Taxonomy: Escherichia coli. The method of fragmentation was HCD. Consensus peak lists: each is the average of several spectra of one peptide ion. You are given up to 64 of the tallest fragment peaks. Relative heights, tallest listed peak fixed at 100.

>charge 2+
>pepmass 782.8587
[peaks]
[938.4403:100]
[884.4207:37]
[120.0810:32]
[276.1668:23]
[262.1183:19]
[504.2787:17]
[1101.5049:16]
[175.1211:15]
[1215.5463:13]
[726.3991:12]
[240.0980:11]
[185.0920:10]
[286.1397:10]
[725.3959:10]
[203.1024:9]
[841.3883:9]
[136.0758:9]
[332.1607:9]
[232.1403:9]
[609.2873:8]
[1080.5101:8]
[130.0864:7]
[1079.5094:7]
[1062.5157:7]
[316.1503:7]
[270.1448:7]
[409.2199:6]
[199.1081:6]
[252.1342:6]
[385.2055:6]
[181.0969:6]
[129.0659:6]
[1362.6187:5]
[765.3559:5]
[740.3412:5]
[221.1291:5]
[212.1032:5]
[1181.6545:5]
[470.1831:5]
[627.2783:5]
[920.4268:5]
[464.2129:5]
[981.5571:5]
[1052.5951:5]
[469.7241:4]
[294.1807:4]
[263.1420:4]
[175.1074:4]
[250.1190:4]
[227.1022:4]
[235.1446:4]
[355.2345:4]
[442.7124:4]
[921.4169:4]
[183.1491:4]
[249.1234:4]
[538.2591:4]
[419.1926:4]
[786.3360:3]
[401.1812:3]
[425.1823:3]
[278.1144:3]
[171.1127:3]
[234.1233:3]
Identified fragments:
m/z 175.1211: y1 +R
m/z 409.2199: y3 +AY
m/z 538.2591: y4 +E
m/z 740.3412: y6 +MA
m/z 841.3883: y7 +T
m/z 938.4403: y8 +P
m/z 469.7241: y8++
m/z 1101.5049: y9 +Y
m/z 1215.5463: y10 +N
m/z 1362.6187: y11 +F
m/z 203.1024: b2 +TT
m/z 464.2129: b4 +FN
m/z 627.2783: b5 +Y
m/z 920.4268: y8-H2O
m/z 921.4169: y8-NH3
m/z 185.0920: b2-H2O
m/z 332.1607: b3-H2O
m/z 175.1074: a2
m/z 171.1127: int. PT-CO
m/z 181.0969: int. PT-H2O
m/z 199.1081: int. PT
m/z 221.1291: int. TF-CO
m/z 234.1233: int. FN-CO
m/z 249.1234: int. TF
m/z 250.1190: int. NY-CO
m/z 262.1183: int. FN
m/z 278.1144: int. NY
m/z 401.1812: int. PTMA
m/z 425.1823: int. FNY
m/z 120.0810: F immonium
m/z 136.0758: Y immonium
Top hit: TTFNYPTMAEAYR
Estimated confidence: 99%
Mods: none
Theoretical neutral mass: 1563.7028 Da
From protein: Soluble pyridine nucleotide transhydrogenase (sthA, P27306)
Taxon: Escherichia coli
Residues the ladder does not order: M8-A9, A11-Y12